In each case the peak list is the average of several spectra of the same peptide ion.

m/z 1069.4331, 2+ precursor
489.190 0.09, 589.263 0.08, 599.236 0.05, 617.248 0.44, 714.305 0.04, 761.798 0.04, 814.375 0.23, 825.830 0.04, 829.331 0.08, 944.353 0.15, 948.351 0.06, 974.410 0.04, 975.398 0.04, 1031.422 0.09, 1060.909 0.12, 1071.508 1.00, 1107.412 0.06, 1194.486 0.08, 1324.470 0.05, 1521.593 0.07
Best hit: PFDEQPDDYGC(+57.02)PQC(+57.02)NAPK (0.99)
Modified residues: carbamidomethylation on C11 and carbamidomethylation on C14 | Calculated mass: 2136.8517 Da | Backbone bonds with an ion: 9 of 17
Assigned peaks: 589.263 y5; 814.375 y7; 974.410 y8; 1031.422 y9; 1194.486 y10; 1521.593 y13; 489.190 b4; 617.248 b5; 714.305 b6; 829.331 b7; 944.353 b8; 1107.412 b9; 1324.470 b11; 599.236 b5-18; 1060.909 parent-17(2+); 975.398 y8 M+1

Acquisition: Species sampled: Zea mays. The fragmentation method was CID.